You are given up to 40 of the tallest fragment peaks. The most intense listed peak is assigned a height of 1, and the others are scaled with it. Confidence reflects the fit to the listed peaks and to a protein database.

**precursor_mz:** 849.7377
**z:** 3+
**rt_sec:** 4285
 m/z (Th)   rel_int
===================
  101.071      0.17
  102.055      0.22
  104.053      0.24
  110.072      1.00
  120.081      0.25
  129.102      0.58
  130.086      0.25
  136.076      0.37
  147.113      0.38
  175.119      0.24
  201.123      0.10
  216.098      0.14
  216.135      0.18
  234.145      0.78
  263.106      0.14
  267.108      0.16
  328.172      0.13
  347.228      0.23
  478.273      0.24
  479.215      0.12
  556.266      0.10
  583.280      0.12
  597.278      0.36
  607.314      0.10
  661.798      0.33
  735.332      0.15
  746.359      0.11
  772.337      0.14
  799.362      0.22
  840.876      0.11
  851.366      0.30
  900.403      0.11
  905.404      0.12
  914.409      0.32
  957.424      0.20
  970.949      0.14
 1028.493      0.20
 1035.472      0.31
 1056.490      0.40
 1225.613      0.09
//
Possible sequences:
1) RGNPMSEQGVHEFQTEIEMLSK | 0.99
Mods: none
Matched intensity: 87%
Cleavages seen: 16 of 21
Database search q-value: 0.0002
Observed mass: 2546.191 Da
Residues whose order the peaks leave open: R1-N3, P4-M5, S6-E7, T15-E16
Matched peaks: 101.07 -> immonium Q, 102.06 -> immonium E, 104.05 -> immonium M, 110.07 -> immonium H, 120.08 -> immonium F, 129.10 -> y1-H2O, 130.09 -> y1-NH3, 147.11 -> y1, 201.12 -> LS internal, 216.14 -> y2-H2O, 234.15 -> y2, 267.11 -> HE internal, 328.17 -> b3, 347.23 -> y3, 478.27 -> y4, 479.22 -> b9^2, 556.27 -> b5, 597.28 -> b11^2, 607.31 -> y5, 661.80 -> b12^2, 735.33 -> b13^2, 746.36 -> y12^2, 772.34 -> b7, 799.36 -> b14^2, 840.88 -> b15-H2O^2, 900.40 -> b8, 905.40 -> b16-H2O^2, 914.41 -> b16^2, 957.42 -> b9, 970.95 -> b17^2, 1028.49 -> a10, 1035.47 -> b18^2, 1056.49 -> b10, 1225.61 -> y10

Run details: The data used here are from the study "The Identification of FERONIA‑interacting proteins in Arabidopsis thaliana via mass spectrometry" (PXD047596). The sample was sourced from Arabidopsis thaliana. Proteolysis was carried out with trypsin. Instrument: Q Exactive HF-X; fragmentation: HCD.